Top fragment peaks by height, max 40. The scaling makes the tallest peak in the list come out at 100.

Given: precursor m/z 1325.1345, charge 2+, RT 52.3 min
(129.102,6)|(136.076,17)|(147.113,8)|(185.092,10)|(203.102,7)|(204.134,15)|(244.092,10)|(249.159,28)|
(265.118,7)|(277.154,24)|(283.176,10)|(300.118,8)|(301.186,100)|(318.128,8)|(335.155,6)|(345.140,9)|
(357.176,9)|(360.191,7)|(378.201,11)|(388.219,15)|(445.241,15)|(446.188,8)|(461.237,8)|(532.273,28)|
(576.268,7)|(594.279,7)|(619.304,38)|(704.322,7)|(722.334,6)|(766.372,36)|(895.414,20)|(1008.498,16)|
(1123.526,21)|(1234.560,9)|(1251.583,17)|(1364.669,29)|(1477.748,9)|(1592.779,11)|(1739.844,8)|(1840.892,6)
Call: LYTTDQSTFDILQDLEFSSGSPGK (99%)
Precursor mass error: +1.9 ppm; Explained intensity: 99%; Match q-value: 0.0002; Protein's organism: Homo sapiens; Neutral mass: 2648.254 Da; Residues the ladder does not order: L1-Y2, T4-D5
Peaks accounted for:
| m/z | ion |
|---|---|
| 129.102 | y1-H2O |
| 136.076 | imm Y |
| 147.113 | y1 |
| 185.092 | internal-SP |
| 203.102 | internal-TT |
| 204.134 | y2 |
| 244.092 | internal-DQ |
| 249.159 | a2 |
| 265.118 | internal-YT |
| 277.154 | b2 |
| 283.176 | y3-H2O |
| 300.118 | internal-TTD-H2O |
| 301.186 | y3 |
| 318.128 | internal-TTD |
| 345.140 | internal-TDQ |
| 357.176 | internal-LQD |
| 360.191 | b3-H2O |
| 378.201 | b3 |
| 388.219 | y4 |
| 445.241 | y5 |
| 446.188 | internal-TTDQ |
| 461.237 | b4-H2O |
| 532.273 | y6 |
| 576.268 | b5-H2O |
| 594.279 | b5 |
| 619.304 | y7 |
| 704.322 | b6-H2O |
| 722.334 | b6 |
| 766.372 | y8 |
| 895.414 | y9 |
| 1008.498 | y10 |
| 1123.526 | y11 |
| 1234.560 | y12-NH3 |
| 1251.583 | y12 |
| 1364.669 | y13 |
| 1477.748 | y14 |
| 1592.779 | y15 |
| 1739.844 | y16 |
| 1840.892 | y17 |

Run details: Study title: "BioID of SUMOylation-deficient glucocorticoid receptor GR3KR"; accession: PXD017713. This sample is of Homo sapiens origin. Conditions of this sample: strain: Flp-In 293 T-REx; material: cells; genotype: BirA*-GR3KR SUMOylation-deficient glucocorticoid receptor (K277,293,703R), tetracycline-inducible; treatment: vehicle (ethanol); time: 6 h; extract: Strep-Tactin biotin pull-down. Enzymatic digestion was performed using trypsin. Fragmentation was carried out by HCD, with LTQ Orbitrap Elite as the instrument.